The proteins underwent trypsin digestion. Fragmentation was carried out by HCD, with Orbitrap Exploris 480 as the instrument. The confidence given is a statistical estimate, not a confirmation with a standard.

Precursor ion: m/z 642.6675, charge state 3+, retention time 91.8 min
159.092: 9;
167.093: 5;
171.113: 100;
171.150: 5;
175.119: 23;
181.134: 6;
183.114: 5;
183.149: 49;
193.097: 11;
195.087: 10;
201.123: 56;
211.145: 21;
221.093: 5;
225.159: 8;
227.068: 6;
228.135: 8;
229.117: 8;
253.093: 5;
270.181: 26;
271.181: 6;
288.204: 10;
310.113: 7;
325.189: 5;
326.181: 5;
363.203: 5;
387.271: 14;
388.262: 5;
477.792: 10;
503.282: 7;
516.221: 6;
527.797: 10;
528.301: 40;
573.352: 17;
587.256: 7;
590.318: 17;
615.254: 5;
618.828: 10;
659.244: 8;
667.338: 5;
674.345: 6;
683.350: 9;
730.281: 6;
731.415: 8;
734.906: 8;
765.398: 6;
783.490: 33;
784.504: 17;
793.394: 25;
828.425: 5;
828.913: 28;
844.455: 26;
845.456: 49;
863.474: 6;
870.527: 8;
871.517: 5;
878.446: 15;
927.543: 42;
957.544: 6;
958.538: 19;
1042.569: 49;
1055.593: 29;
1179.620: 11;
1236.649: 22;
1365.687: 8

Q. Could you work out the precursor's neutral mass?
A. The calculation (m/z − 1.00728) × 3 returns 1924.981 Da.

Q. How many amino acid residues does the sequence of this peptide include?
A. The peptide is 18 residues long.

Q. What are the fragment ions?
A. y1 +R (175.119), y2 +I (288.204), y3 +V (387.271), y4 +W (573.352), y6 +PL (783.490), y7 +S (870.527), y8 +G (927.543), y9 +D (1042.569), y10 +H (1179.620), y10++ (590.318), y11 +G (1236.649), y11++ (618.828), y12 +E (1365.687), y12++ (683.350), y14++ +GY (793.394), y15++ +A (828.913), y16++ +V (878.446), b2 +AV (171.113), b3 +V (270.181), y12-H2O++ (674.345), GH-CO internal (167.093), PL-CO internal (183.149), GY-CO internal (193.097), GH internal (195.087), PL internal (211.145), GY internal (221.093), VAG internal (228.135), HD internal (253.093), GHD internal (310.113), immonium W (159.092)

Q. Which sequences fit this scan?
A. AVVAGYEGHDGSPLWVIR, 99%

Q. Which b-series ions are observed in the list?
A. b2 and b3.

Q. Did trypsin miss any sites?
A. None present.

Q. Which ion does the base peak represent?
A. The peak at m/z 171.113 comes from b2, that is, the first 2 residues (AV), charge 1+.

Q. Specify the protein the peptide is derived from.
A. Uncharacterized protein (101737963, A0A8R2ANB9), residues 121 to 138.